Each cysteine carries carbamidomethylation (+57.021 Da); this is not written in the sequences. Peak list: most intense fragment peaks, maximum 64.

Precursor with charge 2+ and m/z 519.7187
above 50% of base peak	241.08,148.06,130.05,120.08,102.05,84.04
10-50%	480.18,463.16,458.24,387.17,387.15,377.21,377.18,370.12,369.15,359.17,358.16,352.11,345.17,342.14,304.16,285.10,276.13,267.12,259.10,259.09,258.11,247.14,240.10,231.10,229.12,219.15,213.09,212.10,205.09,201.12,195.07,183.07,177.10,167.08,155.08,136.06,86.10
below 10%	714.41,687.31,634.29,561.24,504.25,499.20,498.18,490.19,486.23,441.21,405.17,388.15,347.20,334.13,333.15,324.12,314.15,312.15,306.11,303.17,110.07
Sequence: EAGFVEEEE
Match probability: 95%
Modifications: none
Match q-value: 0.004
Protein's organism: Klebsiella pneumoniae
Stretches of unproven order: E1-G3
Marked peaks: 84.04 (Imm-E-18); 102.05 (a1); 148.06 (y1); 258.11 (b3); 259.10 (y2-18); 377.18 (a4); 240.10 (b3-18); 405.17 (b4); 504.25 (b5); 486.23 (b5-18)

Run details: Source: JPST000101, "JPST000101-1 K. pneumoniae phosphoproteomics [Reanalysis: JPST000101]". The biological source of the sample is Klebsiella pneumoniae. Conditions of this sample: extract: phosphopeptide enrichment. Proteins were proteolysed with trypsin. The mass spectrometer was TripleTOF 5600.